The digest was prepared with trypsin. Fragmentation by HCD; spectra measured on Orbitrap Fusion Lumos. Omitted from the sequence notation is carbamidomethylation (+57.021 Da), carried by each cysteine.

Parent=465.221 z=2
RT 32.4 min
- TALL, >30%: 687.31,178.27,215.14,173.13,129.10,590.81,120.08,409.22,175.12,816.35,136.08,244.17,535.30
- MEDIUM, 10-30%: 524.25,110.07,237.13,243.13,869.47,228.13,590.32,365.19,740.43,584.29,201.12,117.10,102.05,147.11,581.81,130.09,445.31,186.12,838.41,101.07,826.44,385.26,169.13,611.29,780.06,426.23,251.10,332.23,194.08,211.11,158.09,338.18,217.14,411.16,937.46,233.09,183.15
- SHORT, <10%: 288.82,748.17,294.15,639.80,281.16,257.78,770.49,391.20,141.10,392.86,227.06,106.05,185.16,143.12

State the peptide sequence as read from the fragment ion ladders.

The neutral mass is 928.427 Da for the 2+ precursor at m/z 465.221.

y series, C-terminal residue first, counted from water plus a proton (19.018):
y1 175.12: +156.10 = R
y2 338.18: +163.06 = Y
y3 409.22: +71.04 = A
y4 524.25: +115.03 = D
y5 687.31: +163.06 = Y
y6 816.35: +129.04 = E
MH+ - last y ion: 113.08 = L/I

LEYDAYR is the matched peptide, and its calculated mass is 928.429 Da. Caveat: nothing in these steps tells L from I.

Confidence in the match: 85%
Other candidates: IEYDAYR 10%
Annotation for the first candidate: 102.05 = immonium E; 136.08 = immonium Y; 158.09 = y1-NH3+; 175.12 = y1+; 215.14 = a2+; 243.13 = b2+; 338.18 = y2+; 409.22 = y3+; 524.25 = y4+; 687.31 = y5+; 816.35 = y6+